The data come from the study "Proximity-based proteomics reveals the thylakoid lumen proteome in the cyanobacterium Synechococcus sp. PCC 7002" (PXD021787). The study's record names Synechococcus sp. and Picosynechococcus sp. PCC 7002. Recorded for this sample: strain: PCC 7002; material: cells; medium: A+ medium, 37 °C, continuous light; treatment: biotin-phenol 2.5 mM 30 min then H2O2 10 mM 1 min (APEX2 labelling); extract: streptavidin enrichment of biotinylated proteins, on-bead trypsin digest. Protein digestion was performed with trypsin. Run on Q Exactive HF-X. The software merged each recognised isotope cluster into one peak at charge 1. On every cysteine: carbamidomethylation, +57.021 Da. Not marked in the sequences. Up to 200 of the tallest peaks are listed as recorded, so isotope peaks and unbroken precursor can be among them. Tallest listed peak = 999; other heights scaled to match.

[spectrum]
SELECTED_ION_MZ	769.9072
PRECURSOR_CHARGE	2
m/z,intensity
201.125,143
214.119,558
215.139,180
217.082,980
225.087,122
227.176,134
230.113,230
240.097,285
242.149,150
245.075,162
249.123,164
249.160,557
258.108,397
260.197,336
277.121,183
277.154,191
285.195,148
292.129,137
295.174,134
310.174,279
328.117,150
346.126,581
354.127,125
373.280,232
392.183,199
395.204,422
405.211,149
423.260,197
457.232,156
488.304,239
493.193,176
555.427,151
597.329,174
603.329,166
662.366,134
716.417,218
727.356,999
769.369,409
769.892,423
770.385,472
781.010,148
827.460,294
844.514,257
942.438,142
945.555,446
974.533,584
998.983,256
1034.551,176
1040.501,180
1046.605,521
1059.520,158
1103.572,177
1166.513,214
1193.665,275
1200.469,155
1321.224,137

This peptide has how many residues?
13 residues.

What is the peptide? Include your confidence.
TDEFTTKIDDLLK, very likely

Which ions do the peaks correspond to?
y2: 260.197
y3: 373.280
y4: 488.304
y5: 603.329
y6: 716.417
y7: 844.514
y8: 945.555
y9: 1046.605
y10: 1193.665
y10++: 597.329
b2: 217.082
b3: 346.126
b4: 493.193
b10: 1166.513
b3-H2O: 328.117

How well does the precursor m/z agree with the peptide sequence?
The mass error is +8.0 ppm, as the calculated m/z is 769.9011.